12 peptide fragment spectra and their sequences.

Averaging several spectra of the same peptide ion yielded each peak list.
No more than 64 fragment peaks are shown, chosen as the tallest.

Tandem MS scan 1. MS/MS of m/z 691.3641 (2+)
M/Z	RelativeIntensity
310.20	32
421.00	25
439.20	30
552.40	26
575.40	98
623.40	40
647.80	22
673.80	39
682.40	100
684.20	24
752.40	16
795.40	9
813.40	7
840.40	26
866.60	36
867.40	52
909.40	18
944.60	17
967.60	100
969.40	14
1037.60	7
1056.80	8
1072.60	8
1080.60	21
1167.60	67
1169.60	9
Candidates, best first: {"LTSITNEALEYK": 0.99}
Fragment assignments:
310.20 y2
439.20 y3
552.40 y4
575.40 y10-H2O 2+
623.40 y5
682.40 prec-H2O 2+
752.40 y6
813.40 b8-NH3
866.60 y7
967.60 y8
1072.60 b10
1080.60 y9
1167.60 y10

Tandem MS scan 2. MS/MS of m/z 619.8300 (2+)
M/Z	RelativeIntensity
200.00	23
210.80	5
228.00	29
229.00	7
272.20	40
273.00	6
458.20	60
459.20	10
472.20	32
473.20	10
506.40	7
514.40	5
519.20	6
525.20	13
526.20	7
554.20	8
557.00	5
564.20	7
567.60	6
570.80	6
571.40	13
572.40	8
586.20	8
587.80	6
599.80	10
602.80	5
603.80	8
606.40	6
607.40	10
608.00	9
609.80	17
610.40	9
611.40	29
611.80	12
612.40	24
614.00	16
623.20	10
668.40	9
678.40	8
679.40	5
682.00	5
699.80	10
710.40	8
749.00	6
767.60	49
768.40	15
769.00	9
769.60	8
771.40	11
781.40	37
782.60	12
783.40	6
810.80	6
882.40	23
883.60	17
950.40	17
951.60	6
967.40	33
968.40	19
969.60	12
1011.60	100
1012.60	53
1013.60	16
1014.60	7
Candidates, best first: {"NIEDPVLWPR": 0.99}
Fragment assignments:
200.00 a2
228.00 b2
272.20 y2
458.20 y3
459.20 y3 13C
472.20 b4
473.20 b4 13C
506.40 y8 2+
571.40 y4
668.40 b6
767.60 y6
768.40 y6 13C
781.40 b7
782.60 b7 13C
882.40 y7
883.60 y7 13C
950.40 b8-NH3
951.60 b8-NH3 13C
967.40 b8
968.40 b8 13C
1011.60 y8
1012.60 y8 13C

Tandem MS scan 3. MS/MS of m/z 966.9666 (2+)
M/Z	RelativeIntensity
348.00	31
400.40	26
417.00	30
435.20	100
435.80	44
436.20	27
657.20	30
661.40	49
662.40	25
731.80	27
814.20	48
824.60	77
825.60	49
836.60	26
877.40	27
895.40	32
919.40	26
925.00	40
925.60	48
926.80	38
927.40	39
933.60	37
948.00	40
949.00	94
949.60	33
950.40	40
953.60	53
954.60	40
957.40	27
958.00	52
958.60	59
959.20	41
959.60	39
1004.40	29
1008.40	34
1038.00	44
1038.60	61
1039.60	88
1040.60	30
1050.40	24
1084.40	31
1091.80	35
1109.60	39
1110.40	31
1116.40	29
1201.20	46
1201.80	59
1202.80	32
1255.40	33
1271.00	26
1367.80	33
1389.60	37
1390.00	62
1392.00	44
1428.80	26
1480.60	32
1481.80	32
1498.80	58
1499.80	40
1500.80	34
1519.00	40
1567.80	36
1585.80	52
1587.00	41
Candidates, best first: {"GEEVEGMYLTYLLSSNK": 0.99}
Fragment assignments:
348.00 y3
435.20 y4
661.40 y6
662.40 y6 13C
824.60 y7
825.60 y7 13C
877.40 b8-H2O
895.40 b8
925.60 y8
958.00 prec-H2O 2+
1008.40 b9
1038.60 y9
1109.60 b10
1110.40 b10 13C
1201.80 y10
1202.80 y10 13C
1390.00 y12
1498.80 b13
1499.80 b13 13C
1519.00 y13
1585.80 b14
1587.00 b14 13C

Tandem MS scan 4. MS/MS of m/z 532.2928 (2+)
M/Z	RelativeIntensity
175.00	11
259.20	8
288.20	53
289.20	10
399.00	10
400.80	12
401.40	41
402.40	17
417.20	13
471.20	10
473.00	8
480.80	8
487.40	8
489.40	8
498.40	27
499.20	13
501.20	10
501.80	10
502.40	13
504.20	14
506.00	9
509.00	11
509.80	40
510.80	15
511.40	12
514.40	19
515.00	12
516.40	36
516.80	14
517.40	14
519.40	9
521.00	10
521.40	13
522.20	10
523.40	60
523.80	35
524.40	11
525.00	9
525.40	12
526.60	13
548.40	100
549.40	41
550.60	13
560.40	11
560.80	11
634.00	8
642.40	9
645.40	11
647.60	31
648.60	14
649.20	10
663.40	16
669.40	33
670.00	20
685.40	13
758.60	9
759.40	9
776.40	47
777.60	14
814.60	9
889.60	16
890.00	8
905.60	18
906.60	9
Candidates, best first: {"ASEEVFLLR": 0.99}
Fragment assignments:
288.20 b3 or y2
401.40 y3
417.20 b4
516.40 b5
523.40 prec-H2O 2+
548.40 y4
549.40 y4 13C
645.40 b6-H2O
647.60 y5
648.60 y5 13C
663.40 b6
776.40 y6 or b7
889.60 b8
905.60 y7
906.60 y7 13C

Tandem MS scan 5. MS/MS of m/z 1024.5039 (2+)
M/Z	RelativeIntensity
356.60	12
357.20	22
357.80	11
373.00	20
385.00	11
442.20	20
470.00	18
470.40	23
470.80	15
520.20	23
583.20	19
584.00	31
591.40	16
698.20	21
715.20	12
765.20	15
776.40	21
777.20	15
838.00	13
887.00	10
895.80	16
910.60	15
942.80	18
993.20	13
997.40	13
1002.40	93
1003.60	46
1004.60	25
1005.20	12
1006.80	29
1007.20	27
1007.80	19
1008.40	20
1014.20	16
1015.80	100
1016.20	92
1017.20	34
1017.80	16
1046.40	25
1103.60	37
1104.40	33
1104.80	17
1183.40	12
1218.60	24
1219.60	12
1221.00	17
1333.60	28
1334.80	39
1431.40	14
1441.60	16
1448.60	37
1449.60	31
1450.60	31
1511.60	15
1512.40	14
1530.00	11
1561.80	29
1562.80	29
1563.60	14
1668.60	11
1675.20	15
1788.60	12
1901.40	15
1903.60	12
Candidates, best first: {"QMNIIDDDTPEGQAFLLK": 0.99}
Fragment assignments:
357.20 b3-NH3
520.20 y4
583.20 b5-NH3
591.40 y5
698.20 b6-NH3
715.20 b6
776.40 y7
838.00 y15 2+
1002.40 y9
1003.60 y9 13C
1015.80 prec-H2O 2+
1046.40 b9
1103.60 y10
1104.40 y10 13C
1218.60 y11
1219.60 y11 13C
1333.60 y12
1448.60 y13
1449.60 y13 13C
1511.60 b14-NH3
1512.40 b14-NH3 13C
1561.80 y14
1562.80 y14 13C

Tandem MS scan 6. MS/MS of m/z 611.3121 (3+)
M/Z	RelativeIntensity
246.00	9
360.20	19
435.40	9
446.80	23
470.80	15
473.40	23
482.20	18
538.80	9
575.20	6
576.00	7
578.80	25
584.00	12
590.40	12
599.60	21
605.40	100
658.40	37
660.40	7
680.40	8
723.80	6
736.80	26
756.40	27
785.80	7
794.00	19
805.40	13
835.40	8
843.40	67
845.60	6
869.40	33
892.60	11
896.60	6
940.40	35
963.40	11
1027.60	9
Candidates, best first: {"(+42.01)-DDLRDVLASM(+15.99)GQLNVK": 0.99}
Fragment assignments:
246.00 y2
360.20 y3
435.40 b7 2+
446.80 y8 2+
470.80 b8 2+
473.40 y4
482.20 y9 2+
538.80 y10 2+
578.80 b10-H2O 2+
605.40 prec-H2O 3+
658.40 y6
680.40 b12 2+
723.80 y13 2+
736.80 b13 2+
756.40 b6
794.00 b14 2+
805.40 y7
843.40 b15 2+
869.40 b7
892.60 y8
940.40 b8
963.40 y9
1027.60 b9

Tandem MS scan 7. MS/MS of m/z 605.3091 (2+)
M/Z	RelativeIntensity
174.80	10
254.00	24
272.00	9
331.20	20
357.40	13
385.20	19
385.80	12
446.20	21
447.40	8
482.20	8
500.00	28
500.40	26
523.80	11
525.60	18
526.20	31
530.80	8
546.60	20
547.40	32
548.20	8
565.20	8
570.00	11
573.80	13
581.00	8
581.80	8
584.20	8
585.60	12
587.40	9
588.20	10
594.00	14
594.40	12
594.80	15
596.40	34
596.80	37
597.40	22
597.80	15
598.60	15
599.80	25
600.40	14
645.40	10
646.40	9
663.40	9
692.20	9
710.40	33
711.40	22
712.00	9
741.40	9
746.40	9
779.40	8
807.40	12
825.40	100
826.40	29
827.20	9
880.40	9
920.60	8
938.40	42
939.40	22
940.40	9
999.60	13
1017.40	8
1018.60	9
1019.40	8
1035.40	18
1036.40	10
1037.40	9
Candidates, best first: {"ASILDYTDGVR": 0.99}
Fragment assignments:
254.00 b3-H2O
272.00 b3
331.20 y3
385.20 b4
446.20 y4
447.40 y4 13C
482.20 b5-H2O
500.40 b5
526.20 y9 2+
547.40 y5
570.00 y10 2+
596.40 prec-H2O 2+
645.40 b6-H2O
663.40 b6
710.40 y6
746.40 b7-H2O
825.40 y7
826.40 y7 13C
938.40 y8
939.40 y8 13C
1017.40 b10-H2O
1035.40 b10
1036.40 b10 13C

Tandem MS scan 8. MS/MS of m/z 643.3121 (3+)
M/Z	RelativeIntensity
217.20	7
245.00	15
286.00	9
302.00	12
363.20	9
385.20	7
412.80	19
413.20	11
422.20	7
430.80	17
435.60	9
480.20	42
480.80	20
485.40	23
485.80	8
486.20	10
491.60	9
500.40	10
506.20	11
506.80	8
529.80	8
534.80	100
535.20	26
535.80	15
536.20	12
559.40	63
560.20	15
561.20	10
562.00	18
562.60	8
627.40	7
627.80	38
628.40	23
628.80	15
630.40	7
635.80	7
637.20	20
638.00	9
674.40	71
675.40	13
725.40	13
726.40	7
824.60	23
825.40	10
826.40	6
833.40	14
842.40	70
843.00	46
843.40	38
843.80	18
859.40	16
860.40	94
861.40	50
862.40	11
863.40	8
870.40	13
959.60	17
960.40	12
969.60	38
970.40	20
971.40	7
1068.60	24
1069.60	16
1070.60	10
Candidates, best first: {"IMPGADADVVVWDPDATR": 0.90}
Fragment assignments:
217.20 a2
430.80 y7 2+
485.40 b10 2+
529.80 y9 2+
534.80 b11 2+
559.40 y5
627.80 b12 2+
637.20 y11 2+
674.40 y6
675.40 y6 13C
842.40 y16 2+
860.40 y7
861.40 y7 13C
870.40 b9
959.60 y8
960.40 y8 13C
969.60 b10
970.40 b10 13C
1068.60 b11
1069.60 b11 13C

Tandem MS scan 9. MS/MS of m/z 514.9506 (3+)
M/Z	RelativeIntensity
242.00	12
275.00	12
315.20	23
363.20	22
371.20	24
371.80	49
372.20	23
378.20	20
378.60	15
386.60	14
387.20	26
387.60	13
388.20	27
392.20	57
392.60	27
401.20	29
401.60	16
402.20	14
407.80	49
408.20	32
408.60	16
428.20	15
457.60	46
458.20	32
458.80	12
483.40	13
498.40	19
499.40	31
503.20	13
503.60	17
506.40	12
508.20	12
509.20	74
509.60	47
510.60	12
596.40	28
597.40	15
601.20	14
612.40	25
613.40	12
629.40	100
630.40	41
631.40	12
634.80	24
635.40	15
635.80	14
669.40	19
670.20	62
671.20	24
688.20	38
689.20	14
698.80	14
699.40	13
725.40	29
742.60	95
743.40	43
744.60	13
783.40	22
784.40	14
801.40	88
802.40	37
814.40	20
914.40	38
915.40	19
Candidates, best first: {"IDDEQSIIIQLQK": 0.99}
Fragment assignments:
315.20 y5 2+
371.20 y3-NH3
371.80 y6 2+
388.20 y3
392.20 b7-H2O 2+
401.20 b7 2+
428.20 y7 2+
457.60 b8 2+
509.20 prec-H2O 3+
601.20 b5
612.40 y5-NH3
613.40 y5-NH3 13C
629.40 y5
630.40 y5 13C
634.80 b11 2+
688.20 b6
689.20 b6 13C
698.80 b12 2+
742.60 y6
743.40 y6 13C
801.40 b7
802.40 b7 13C
914.40 b8
915.40 b8 13C

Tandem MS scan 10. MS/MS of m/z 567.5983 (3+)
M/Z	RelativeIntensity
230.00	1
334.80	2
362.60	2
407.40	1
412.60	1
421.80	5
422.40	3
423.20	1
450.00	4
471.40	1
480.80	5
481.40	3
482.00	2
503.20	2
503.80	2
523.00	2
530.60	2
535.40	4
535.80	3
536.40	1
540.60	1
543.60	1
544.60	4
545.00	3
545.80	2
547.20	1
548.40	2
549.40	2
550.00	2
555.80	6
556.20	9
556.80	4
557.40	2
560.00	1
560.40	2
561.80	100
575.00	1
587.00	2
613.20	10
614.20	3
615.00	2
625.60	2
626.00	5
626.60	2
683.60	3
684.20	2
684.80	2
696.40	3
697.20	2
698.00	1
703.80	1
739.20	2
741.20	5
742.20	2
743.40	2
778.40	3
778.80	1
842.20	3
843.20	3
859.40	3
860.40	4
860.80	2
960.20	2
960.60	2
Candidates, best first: {"KAYADFYTQYDSTK": 0.99}
Fragment assignments:
450.00 y4
480.80 b8 2+
503.20 y8 2+
561.80 prec-H2O 3+
613.20 y5
614.20 y5 13C
696.40 b6
741.20 y6
742.20 y6 13C
859.40 b7

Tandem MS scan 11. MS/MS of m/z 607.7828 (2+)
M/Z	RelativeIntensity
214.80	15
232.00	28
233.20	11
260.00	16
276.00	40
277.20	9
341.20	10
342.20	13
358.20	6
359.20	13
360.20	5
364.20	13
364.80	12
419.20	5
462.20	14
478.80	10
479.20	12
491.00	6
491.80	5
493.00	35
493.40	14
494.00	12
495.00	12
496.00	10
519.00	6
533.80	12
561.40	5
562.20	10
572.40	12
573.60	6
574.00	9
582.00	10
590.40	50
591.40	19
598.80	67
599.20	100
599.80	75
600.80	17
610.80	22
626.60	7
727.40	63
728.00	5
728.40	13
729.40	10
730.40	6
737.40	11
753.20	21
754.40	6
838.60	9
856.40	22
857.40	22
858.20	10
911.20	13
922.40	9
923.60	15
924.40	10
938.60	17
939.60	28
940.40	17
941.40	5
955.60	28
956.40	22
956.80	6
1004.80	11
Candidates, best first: {"C(+57.02)VVEHQGETR": 0.99}
Fragment assignments:
232.00 a2
260.00 b2
276.00 y2
341.20 b3-H2O
359.20 b3
364.20 y6 2+
462.20 y4
519.00 y9-H2O 2+
590.40 y5
591.40 y5 13C
599.20 prec-H2O 2+
727.40 y6
753.20 b6
856.40 y7
922.40 b8-NH3
939.60 b8
940.40 b8 13C
955.60 y8
956.40 y8 13C

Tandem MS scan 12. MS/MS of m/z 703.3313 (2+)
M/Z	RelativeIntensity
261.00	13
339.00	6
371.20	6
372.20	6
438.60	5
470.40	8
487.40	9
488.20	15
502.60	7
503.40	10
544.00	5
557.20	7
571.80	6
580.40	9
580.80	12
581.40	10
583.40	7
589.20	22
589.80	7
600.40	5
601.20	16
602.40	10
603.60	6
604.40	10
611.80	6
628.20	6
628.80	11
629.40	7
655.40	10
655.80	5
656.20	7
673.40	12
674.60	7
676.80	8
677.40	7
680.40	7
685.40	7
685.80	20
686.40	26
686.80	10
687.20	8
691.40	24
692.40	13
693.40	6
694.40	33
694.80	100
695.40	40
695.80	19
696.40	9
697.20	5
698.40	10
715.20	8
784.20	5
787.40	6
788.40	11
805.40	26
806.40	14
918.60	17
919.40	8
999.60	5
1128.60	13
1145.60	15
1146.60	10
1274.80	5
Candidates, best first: {"IDSGDLNSTNQKN": 0.99}
Fragment assignments:
261.00 y2
371.20 y3-H2O
372.20 y3-NH3
470.40 b5-H2O
488.20 b5
503.40 y4
583.40 b6-H2O
601.20 b6
604.40 y5
673.40 y6-H2O
674.60 y6-H2O 13C
691.40 y6
692.40 y6 13C
694.80 prec-H2O 2+
698.40 b7-NH3
715.20 b7
787.40 y7-H2O
788.40 y7-NH3
805.40 y7
806.40 y7 13C
918.60 y8
919.40 y8 13C
999.60 b10-H2O
1128.60 b11-NH3
1145.60 b11
1146.60 b11 13C
1274.80 y12-H2O

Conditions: The sample was sourced from Danio rerio. The peptide ions were fragmented by CID. Fragments were measured at unit resolution, so match them within 0.5 m/z.